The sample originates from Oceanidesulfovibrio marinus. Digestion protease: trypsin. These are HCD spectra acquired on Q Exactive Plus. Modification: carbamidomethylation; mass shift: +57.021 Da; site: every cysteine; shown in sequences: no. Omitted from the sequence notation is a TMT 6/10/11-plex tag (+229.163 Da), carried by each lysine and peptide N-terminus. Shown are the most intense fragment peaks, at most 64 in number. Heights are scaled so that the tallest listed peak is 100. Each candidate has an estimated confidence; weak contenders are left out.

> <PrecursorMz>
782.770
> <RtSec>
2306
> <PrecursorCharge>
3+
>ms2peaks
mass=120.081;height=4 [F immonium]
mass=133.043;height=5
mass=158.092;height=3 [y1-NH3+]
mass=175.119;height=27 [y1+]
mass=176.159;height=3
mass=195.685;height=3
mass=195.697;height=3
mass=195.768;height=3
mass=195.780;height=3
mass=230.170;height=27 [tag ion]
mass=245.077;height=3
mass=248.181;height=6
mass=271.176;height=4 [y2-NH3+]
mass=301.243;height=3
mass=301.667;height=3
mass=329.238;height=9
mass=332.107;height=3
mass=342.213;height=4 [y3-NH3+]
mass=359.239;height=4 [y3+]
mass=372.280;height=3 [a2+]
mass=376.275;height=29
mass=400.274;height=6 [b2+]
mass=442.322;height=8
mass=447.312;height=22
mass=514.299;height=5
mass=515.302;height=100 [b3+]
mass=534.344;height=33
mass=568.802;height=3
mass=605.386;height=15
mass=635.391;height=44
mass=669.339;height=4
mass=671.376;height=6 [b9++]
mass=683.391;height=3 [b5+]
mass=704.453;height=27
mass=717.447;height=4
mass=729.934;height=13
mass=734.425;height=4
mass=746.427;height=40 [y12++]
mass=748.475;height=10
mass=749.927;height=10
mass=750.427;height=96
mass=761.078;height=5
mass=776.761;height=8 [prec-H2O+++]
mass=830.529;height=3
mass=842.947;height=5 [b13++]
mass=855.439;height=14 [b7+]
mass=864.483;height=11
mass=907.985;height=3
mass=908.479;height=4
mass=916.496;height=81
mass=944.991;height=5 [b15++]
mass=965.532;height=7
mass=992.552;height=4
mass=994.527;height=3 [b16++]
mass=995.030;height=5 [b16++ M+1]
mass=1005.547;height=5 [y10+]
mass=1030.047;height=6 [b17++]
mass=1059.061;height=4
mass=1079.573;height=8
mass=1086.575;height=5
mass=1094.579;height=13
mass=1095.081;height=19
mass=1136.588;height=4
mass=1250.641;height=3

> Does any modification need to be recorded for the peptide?
None.

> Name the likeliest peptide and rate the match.
GLDPAGDKESAANFGVALR
Match probability: 0.99

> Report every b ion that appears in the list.
b2, b3, b5, b7, b9, b13, b15, b16 and b17.